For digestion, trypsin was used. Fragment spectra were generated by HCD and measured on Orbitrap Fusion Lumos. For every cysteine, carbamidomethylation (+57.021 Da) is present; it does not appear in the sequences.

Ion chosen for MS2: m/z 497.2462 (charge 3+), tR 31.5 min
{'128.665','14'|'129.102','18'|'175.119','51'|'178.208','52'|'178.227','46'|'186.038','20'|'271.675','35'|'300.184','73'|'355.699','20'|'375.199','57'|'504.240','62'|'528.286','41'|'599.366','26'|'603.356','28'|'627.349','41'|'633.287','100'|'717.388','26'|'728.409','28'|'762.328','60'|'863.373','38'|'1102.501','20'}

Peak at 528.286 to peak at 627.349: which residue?
They sit 99.063 apart, and that matches valine (V) (residue mass 99.068).

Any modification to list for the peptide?
Yes, it bears a diglycine remnant of ubiquitin on K2.

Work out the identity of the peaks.
175.119 [y1] | 355.699 [b5-H2O²⁺] | 375.199 [y3] | 504.240 [y4] | 528.286 [b3] | 599.366 [a4] | 627.349 [b4] | 633.287 [y5] | 728.409 [b5] | 762.328 [y6] | 863.373 [y7]

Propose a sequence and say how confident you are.
RK[GG]EVTEEEAER (confidence 99%)

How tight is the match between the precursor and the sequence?
Computed m/z 497.2462, giving -0.1 ppm error.

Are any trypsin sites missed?
n = 1; after R1.